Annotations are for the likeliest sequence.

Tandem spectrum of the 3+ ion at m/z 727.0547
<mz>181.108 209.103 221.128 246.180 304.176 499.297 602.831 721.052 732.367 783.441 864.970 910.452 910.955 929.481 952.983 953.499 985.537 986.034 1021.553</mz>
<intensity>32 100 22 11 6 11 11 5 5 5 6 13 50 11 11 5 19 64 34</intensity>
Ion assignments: nothing assigned
Sequence: unassigned
Precursor neutral mass: 2178.142 Da

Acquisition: Material from Pseudomonas putida KT2440 was analysed. The sample: strain: PaW85 (KT2440 isogenic); material: whole cells; genotype: truA deletion; medium: M9 glucose + casamino acids; time: mid-log phase. The proteins had been digested by trypsin. Measurements were performed with LTQ Orbitrap XL as the instrument.